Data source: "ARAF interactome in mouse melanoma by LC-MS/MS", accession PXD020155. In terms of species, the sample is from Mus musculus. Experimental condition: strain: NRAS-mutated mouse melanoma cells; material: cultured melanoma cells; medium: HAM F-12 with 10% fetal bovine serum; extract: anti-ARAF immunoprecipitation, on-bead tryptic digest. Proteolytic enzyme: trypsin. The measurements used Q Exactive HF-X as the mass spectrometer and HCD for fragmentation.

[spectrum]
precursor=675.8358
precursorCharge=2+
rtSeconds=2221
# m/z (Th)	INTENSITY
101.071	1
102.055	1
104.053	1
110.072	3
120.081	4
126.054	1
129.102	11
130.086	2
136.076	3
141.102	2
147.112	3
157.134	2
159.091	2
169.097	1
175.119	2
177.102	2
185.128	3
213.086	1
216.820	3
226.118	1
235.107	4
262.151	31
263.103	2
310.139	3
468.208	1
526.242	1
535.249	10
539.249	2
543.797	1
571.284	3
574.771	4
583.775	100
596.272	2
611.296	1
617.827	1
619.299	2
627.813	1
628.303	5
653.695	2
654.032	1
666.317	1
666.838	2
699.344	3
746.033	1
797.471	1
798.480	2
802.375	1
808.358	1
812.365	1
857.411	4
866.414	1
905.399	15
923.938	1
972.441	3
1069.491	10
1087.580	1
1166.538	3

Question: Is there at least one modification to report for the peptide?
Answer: None to report.

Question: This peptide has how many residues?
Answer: 14 residues in total.

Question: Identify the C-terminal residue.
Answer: Arginine, written R.

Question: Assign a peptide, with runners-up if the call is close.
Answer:
1. IAPPDGTAGPPDSR | 0.99

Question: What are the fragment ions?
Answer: y12++ = 583.775 | y2 = 262.151 | y11++ = 535.249 | y11 = 1069.491 | y6 = 628.303 | y12-H2O++ = 574.771 | y9 = 857.411 | y5 = 571.284 | y10 = 972.441 | int. PPD = 310.139 | y7 = 699.344 | y12 = 1166.538 | b2 = 185.128 | a2 = 157.134 | y1 = 175.119 | int. AP-CO = 141.102 | y13++ = 619.299 | int. PPDGTA = 539.249 | y11-H2O++ = 526.242 | int. AGP = 226.118 | int. AP = 169.097 | int. PD = 213.086 | int. PPDGT = 468.208

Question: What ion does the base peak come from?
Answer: The annotation at m/z 583.775 is y12++, which stands for the last 12 residues (PPDGTAGPPDSR), charge 2+.